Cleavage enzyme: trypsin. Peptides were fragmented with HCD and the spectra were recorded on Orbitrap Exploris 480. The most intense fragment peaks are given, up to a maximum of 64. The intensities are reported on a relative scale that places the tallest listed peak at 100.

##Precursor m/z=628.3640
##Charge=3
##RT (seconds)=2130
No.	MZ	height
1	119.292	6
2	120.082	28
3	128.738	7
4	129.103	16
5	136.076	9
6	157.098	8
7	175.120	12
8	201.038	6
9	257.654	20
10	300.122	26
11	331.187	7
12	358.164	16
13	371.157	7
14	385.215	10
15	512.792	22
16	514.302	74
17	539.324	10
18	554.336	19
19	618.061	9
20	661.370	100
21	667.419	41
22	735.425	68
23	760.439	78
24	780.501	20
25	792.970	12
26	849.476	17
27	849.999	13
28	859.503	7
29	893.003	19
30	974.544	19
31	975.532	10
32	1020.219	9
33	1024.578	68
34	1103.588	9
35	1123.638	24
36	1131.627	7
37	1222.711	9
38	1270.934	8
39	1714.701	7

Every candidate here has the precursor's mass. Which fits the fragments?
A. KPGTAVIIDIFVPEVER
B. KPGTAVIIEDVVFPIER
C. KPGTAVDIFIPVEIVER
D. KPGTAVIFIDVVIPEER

Answer: B, KPGTAVIIEDVVFPIER.

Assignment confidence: confident
Fragment matches: 661.37 y5; 760.44 y6; 514.30 y4; 1024.58 b10; 667.42 b7; 120.08 imm(F); 1123.64 b11; 512.79 b10²⁺; 780.50 b8; 257.65 y4²⁺; 974.54 y8; 554.34 b6; 358.16 internal IED; 175.12 y1; 539.32 internal PGTAVI; 1103.59 y9; 1222.71 b12; 331.19 y5²⁺; 859.50 y7